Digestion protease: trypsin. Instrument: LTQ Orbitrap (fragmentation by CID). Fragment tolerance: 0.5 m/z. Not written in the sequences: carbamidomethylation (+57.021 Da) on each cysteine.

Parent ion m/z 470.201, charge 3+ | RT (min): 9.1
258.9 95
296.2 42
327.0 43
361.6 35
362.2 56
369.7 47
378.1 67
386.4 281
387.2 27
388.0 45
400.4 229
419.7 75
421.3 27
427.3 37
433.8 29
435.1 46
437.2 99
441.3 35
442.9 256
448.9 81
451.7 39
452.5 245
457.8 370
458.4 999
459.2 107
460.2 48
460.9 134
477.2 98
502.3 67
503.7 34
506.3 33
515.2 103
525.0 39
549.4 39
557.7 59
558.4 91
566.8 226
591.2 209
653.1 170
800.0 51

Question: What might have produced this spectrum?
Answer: EM[Oxidation]EHQFNDSGAK
Probability: 0.99

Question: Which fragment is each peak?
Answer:
ion	m/z
y4	362.2
y5 +D	477.2
y6 +N	591.2
y6 2+	296.2
y7 2+ +F	369.7
y8 2+ +Q	433.8
y9 2+ +H	502.3
y10 2+ +E	566.8
y5-H2O	459.2
b3-H2O	388.0
b5-H2O	653.1
b7-H2O 2+	457.8
b8-H2O 2+ or a4	515.2

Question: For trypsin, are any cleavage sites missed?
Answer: Count: 0.

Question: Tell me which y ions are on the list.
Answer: y4, y5, y6, y7, y8, y9 and y10.